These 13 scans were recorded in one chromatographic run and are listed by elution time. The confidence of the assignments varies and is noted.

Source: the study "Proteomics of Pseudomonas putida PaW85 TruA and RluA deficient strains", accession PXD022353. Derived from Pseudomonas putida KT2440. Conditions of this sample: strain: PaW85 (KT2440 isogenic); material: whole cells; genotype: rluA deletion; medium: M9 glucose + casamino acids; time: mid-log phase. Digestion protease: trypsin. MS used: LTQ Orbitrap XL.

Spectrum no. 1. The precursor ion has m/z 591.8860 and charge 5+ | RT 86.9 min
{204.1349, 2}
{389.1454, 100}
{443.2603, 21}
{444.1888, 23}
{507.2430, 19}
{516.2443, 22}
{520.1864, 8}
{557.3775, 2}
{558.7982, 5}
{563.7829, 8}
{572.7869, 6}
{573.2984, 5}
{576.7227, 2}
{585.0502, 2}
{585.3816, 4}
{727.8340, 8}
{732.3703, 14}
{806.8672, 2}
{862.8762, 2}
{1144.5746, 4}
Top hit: ALSHPHSVDSLPTSANQEDHVSMAPAAGK at M+1 90%
Matched intensity: 41%
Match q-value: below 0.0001
Observed mass: 2954.394 Da (M+1 peak)
Assignments: 204.1349 y(2) | 443.2603 y(5) | 732.3703 y(8) | 727.8340 y(14)++ | 806.8672 y(16)++ | 516.2443 b(10)++ | 1144.5746 b(11) | 572.7869 b(11)++ | 507.2430 b(10)-H2O++ | 563.7829 b(11)-H2O++

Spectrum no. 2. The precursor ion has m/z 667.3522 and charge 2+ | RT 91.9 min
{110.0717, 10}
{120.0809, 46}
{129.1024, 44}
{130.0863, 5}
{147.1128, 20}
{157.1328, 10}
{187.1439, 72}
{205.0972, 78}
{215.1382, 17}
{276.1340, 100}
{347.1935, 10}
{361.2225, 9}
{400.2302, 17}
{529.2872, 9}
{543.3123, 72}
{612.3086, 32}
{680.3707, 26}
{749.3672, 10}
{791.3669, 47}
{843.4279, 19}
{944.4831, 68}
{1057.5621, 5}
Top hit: FGAITYHPVAEK at M+1 99%
Matched intensity: 81%
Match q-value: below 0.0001
Observed mass: 1332.690 Da (M+1 peak)
Assignments: 147.1128 y(1) | 347.1935 y(3) | 543.3123 y(5) | 680.3707 y(6) | 843.4279 y(7) | 944.4831 y(8) | 205.0972 b(2) | 276.1340 b(3) | 1057.5621 b(10) | 129.1024 y(1)-H2O | 130.0863 y(1)-NH3 | 187.1439 int IT-CO | 215.1382 int IT | 110.0717 Imm-H | 120.0809 Imm-F

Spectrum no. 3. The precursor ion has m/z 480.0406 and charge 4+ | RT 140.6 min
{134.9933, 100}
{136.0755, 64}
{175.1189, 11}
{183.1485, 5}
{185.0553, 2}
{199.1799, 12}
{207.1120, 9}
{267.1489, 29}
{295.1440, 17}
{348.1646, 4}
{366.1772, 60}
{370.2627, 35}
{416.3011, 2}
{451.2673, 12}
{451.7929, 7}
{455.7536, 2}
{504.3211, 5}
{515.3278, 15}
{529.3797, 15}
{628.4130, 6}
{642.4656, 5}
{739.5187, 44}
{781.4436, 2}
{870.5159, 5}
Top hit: IIKPAEGAYAYPLLIKR at M+1 85% or IIKPAEGAYSFPLLIKR at M+1 5%
Matched intensity: 42%
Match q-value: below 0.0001
Observed mass: 1916.133 Da (M+1 peak)
Assignments for the first candidate: 175.1189 y(1) | 416.3011 y(3) | 529.3797 y(4) | 642.4656 y(5) | 739.5187 y(6) | 370.2627 y(6)++ | 451.7929 y(7)++ | 781.4436 y(14)++ | 199.1799 a(2) | 136.0755 Imm-Y

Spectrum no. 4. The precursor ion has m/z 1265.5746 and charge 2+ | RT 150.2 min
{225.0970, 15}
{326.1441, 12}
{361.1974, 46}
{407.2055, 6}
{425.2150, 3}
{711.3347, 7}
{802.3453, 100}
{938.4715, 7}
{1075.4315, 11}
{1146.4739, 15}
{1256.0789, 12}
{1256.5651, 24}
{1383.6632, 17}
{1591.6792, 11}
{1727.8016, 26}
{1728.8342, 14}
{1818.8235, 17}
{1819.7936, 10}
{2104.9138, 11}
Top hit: SHTVSAQGGITC[Carbamidomethyl]AIASADPNDDWR at M+1 90%
Matched intensity: 94%
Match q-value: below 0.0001
Observed mass: 2529.135 Da (M+1 peak)
Assignments: 361.1974 y(2) | 802.3453 y(6) | 1075.4315 y(9) | 1146.4739 y(10) | 1591.6792 y(14) | 1818.8235 y(17) | 2104.9138 y(20) | 225.0970 b(2) | 326.1441 b(3) | 425.2150 b(4) | 711.3347 b(7) | 938.4715 b(10) | 1383.6632 b(14) | 1727.8016 b(18) | 407.2055 b(4)-H2O | 1256.0789 precursor-H2O++ | 1256.5651 precursor-NH3++

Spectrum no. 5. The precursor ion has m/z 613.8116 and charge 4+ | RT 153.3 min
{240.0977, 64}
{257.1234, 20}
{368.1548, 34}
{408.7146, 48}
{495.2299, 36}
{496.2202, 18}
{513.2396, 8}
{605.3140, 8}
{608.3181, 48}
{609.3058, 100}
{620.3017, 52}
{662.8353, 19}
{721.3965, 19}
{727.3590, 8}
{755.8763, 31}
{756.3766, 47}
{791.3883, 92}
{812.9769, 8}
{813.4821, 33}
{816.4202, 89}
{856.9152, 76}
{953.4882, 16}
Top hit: QQQQLLMAWDKQHPVSAWEK at M+1 99%
Matched intensity: 94%
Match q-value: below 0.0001
Observed mass: 2451.217 Da (M+1 peak)
Assignments: 620.3017 y(5) | 816.4202 y(7) | 408.7146 y(7)++ | 953.4882 y(8) | 605.3140 y(10)++ | 662.8353 y(11)++ | 755.8763 y(12)++ | 791.3883 y(13)++ | 856.9152 y(14)++ | 609.3058 y(15)+++ | 257.1234 b(2) | 513.2396 b(4) | 240.0977 b(2)-NH3 | 368.1548 b(3)-NH3 | 495.2299 b(4)-H2O | 496.2202 b(4)-NH3 | 608.3181 b(5)-H2O | 721.3965 b(6)-H2O | 756.3766 y(12)++ 13C

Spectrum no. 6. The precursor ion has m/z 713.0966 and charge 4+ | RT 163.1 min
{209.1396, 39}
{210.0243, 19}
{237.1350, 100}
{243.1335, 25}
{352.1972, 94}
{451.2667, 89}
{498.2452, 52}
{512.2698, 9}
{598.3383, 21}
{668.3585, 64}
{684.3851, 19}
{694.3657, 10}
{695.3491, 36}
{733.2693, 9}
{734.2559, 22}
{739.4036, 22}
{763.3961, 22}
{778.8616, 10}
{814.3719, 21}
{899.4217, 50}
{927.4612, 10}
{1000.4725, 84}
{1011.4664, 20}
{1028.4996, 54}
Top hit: ADYSVKVPDGLDSAAASSITC[Carbamidomethyl]AGVTTYK at M+2 60% or another sequence or form 40%
Observed mass: 2848.357 Da (M+2 peak)
Assignments: 512.2698 y(4) | 668.3585 y(6) | 899.4217 y(8) | 1000.4725 y(9) | 763.3961 b(7)

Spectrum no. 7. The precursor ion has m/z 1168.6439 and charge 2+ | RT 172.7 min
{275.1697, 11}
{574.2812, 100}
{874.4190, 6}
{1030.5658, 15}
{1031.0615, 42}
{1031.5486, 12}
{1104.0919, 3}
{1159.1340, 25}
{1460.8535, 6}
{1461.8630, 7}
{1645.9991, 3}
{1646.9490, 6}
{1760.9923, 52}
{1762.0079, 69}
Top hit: AVGNINGPIRELLLGKDPSDQK at M+2 35% or AVANINGPIRDLLLGKDPSDQK at M+2 25% or another sequence or form 40%
Observed mass: 2335.273 Da (M+2 peak)
Assignments for the first candidate: 275.1697 y(2) | 574.2812 y(5) | 874.4190 y(8) | 1460.8535 b(14) | 1760.9923 b(17) | 1030.5658 b(20)++ | 1159.1340 precursor-NH3++ | 1031.0615 b(20)++ 13C | 1461.8630 b(14) 13C | 1762.0079 b(17) 13C

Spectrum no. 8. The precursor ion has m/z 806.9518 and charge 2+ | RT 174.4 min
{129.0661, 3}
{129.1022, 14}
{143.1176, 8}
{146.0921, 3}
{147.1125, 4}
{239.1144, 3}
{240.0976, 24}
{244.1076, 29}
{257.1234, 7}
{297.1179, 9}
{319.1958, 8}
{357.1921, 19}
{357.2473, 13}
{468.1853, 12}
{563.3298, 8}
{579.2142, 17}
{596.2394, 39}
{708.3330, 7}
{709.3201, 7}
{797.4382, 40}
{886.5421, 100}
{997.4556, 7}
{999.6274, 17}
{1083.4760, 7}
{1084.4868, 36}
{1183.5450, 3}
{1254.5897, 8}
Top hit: QQNNQIPIIMLTAK at M+1 90%
Matched intensity: 64%
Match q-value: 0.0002
Observed mass: 1611.889 Da (M+1 peak)
Assignments: 147.1125 y(1) | 319.1958 y(3) | 563.3298 y(5) | 886.5421 y(8) | 999.6274 y(9) | 257.1234 b(2) | 129.1022 y(1)-H2O | 239.1144 b(2)-H2O | 240.0976 b(2)-NH3 | 468.1853 b(4)-NH3 | 596.2394 b(5)-NH3 | 708.3330 b(6)-H2O | 709.3201 b(6)-NH3 | 797.4382 precursor-H2O++

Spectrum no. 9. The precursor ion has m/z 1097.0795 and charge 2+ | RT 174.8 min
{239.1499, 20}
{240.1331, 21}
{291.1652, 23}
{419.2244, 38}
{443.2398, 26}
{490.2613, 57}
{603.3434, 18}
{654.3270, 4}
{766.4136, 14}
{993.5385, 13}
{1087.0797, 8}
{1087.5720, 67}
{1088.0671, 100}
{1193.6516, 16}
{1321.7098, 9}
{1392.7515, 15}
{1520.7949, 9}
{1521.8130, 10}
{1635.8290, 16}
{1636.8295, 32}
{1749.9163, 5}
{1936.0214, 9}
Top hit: QKWIDQAQSLNLYIAGASGK at M+2 99%
Matched intensity: 96%
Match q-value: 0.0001
Observed mass: 2192.144 Da (M+2 peak)
Assignments: 291.1652 y(3) | 419.2244 y(5) | 490.2613 y(6) | 603.3434 y(7) | 766.4136 y(8) | 993.5385 y(10) | 1193.6516 y(12) | 1321.7098 y(13) | 1392.7515 y(14) | 1520.7949 y(15) | 1635.8290 y(16) | 443.2398 b(3) | 239.1499 b(2)-H2O | 240.1331 b(2)-NH3 | 654.3270 b(5)-NH3 | 1087.0797 precursor-H2O++ | 1087.5720 precursor-NH3++ | 1088.0671 precursor-NH3++ 13C | 1636.8295 y(16) 13C

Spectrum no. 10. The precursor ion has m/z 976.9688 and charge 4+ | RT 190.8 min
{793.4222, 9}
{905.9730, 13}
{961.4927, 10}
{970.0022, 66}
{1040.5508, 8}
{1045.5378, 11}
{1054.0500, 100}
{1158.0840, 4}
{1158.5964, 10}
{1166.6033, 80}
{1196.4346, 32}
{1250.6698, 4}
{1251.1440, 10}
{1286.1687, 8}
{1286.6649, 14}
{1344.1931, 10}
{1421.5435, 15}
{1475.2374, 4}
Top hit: QQAPRPQQAQQRPAPQQPAPQPAADFDSFDDDIPF at M+2 35% or QQAQRPQQAPQRPAPQQPAPQPAADFDSFDDDIPF at M+2 25% or another sequence or form 40%
Observed mass: 3903.846 Da (M+2 peak)
Assignments for the first candidate: 793.4222 b(14)++ | 905.9730 b(16)++ | 970.0022 b(17)++ | 1054.0500 b(19)++ | 1166.6033 b(21)++ | 1286.1687 b(24)++ | 961.4927 b(17)-NH3++ | 1045.5378 b(19)-NH3++ | 1158.0840 b(21)-NH3++ | 1286.6649 b(24)++ 13C

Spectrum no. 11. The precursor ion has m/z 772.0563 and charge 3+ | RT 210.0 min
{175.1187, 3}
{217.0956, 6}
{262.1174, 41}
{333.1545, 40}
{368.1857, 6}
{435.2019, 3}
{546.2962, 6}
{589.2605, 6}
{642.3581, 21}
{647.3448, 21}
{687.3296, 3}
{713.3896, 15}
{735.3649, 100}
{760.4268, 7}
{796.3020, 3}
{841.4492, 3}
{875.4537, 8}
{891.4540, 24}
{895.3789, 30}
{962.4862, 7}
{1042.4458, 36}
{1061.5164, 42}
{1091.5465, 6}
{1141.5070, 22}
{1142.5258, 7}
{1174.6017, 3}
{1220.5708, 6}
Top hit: FNAFIMQKLEEAGVPTQFDK at M+1 90%
Matched intensity: 48%
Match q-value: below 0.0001
Observed mass: 2313.147 Da (M+1 peak)
Assignments: 735.3649 y(6) | 368.1857 y(6)++ | 891.4540 y(8) | 962.4862 y(9) | 1220.5708 y(11) | 262.1174 b(2) | 333.1545 b(3) | 589.2605 int PTQFD

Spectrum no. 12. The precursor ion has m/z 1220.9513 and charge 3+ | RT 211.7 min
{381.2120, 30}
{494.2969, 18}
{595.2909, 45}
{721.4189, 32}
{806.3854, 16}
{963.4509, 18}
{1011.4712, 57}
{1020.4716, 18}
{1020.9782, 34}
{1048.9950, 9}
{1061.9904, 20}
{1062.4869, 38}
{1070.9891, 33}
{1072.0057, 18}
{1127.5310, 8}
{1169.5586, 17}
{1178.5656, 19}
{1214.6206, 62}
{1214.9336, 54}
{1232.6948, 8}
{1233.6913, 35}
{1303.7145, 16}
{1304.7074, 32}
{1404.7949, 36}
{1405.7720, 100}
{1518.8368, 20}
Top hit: RDSVHGPFDGTITIDEANNTITAN[Deamidated]GNLIQVIYAK at M+2 65% or RDSVHGPFDGTITIDEANNTITANGN[Deamidated]LIQVIYAK at M+2 25% or another sequence or form 10%
Observed mass: 3659.832 Da (M+2 peak)
Assignments for the first candidate: 381.2120 y(3) | 494.2969 y(4) | 721.4189 y(6) | 1233.6913 y(11) | 1304.7074 y(12) | 1405.7720 y(13) | 1518.8368 y(14) | 595.2909 b(5) | 1011.4712 b(9) | 806.3854 b(15)++ | 963.4509 b(18)++ | 1020.4716 b(19)++ | 1070.9891 b(20)++ | 1127.5310 b(21)++ | 1061.9904 b(20)-H2O++ | 1062.4869 b(20)-NH3++ | 1169.5586 b(22)-NH3++ | 1214.6206 precursor-NH3+++ | 1020.9782 b(19)++ 13C

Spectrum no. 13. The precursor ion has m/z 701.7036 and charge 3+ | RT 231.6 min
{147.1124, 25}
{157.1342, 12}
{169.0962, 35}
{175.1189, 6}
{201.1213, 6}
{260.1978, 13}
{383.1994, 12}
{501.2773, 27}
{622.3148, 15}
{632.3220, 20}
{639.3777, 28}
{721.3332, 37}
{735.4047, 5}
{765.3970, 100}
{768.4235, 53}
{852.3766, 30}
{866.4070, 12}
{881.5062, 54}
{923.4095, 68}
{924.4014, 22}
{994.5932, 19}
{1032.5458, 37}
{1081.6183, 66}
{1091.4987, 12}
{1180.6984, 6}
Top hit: KAMFQN[Deamidated]MAVSLIEHELIK 80% or KAMFQ[Deamidated]NMAVSLIEHELIK 15%
Observed mass: 2102.089 Da
Assignments for the first candidate: 147.1124 y(1) | 260.1978 y(2) | 639.3777 y(5) | 768.4235 y(6) | 881.5062 y(7) | 994.5932 y(8) | 1081.6183 y(9) | 1180.6984 y(10) | 721.3332 b(6) | 852.3766 b(7) | 923.4095 b(8) | 1091.4987 b(10)-H2O | 201.1213 int SL